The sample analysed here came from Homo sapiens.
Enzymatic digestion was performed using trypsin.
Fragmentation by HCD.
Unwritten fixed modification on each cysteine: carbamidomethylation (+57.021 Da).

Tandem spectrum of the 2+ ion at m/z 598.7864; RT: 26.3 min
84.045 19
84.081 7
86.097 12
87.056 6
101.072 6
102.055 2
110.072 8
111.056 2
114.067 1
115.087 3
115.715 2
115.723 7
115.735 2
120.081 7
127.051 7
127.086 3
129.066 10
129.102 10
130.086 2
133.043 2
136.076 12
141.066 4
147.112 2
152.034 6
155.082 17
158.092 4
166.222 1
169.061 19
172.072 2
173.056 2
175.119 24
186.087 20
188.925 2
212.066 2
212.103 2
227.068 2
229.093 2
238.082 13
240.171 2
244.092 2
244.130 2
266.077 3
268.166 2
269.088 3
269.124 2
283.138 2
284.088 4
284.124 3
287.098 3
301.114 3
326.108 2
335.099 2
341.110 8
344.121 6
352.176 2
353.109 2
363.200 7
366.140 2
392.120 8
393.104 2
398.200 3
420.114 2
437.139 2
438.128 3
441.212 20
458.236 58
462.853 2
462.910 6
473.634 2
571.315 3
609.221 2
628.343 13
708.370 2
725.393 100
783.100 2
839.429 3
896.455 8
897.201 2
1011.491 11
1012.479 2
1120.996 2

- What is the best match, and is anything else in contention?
  1. GQDGNPGLPGER (99%)

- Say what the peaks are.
  175.119 = y1 | 458.236 = y4 | 571.315 = y5 | 628.343 = y6 | 725.393 = y7 | 363.200 = y7++ | 839.429 = y8 | 896.455 = y9 | 1011.491 = y10 | 186.087 = b2 | 301.114 = b3 | 441.212 = y4-NH3 | 708.370 = y7-NH3 | 169.061 = b2-NH3 | 284.088 = b3-NH3 | 341.110 = b4-NH3 | 609.221 = b7-NH3 | 158.092 = a2 | 127.086 = internal-PG-CO | 155.082 = internal-PG | 172.072 = internal-GN | 173.056 = internal-DG | 212.103 = internal-NP | 244.092 = internal-QD | 268.166 = internal-PGL | 269.124 = internal-GNP | 284.124 = internal-PGE | 287.098 = internal-DGN | 84.045 = immonium E-H2O | 86.097 = immonium L/I | 87.056 = immonium N | 101.072 = immonium Q | 102.055 = immonium E